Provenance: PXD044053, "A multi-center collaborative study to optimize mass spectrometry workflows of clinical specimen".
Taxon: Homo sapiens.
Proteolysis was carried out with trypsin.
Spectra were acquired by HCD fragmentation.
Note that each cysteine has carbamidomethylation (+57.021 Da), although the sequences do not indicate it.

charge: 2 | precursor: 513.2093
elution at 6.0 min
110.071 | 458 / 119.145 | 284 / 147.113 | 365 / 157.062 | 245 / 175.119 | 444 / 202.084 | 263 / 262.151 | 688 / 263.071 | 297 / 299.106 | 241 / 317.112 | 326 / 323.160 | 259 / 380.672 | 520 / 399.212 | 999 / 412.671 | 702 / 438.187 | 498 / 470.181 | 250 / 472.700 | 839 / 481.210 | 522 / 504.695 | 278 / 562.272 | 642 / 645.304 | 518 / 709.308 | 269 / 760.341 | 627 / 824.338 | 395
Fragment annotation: 175.119 y1, 262.151 y2, 399.212 y3, 562.272 y4, 709.308 y5, 824.338 y6, 412.671 y6++, 202.084 b2, 317.112 b3, 760.341 y6-CH4SO, 380.672 y6-CH4SO++, 481.210 p-CH4SO++, 504.695 p-NH3++, 263.071 DM[Oxidation] internal, 110.071 immonium H
Peptide: SNDM[Oxidation]YHSR - very strong, 99%
Molecular formula: C40H60N14O16S; Theoretical neutral mass: 1024.4032 Da; Precursor mass error: +0.8 ppm; Intensity explained: 68%; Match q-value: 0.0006; From protein: Cystatin-C (CST3, P01034); Peptide ends: one end was not made by the enzyme; Order not fixed by the main ion series: S1-N2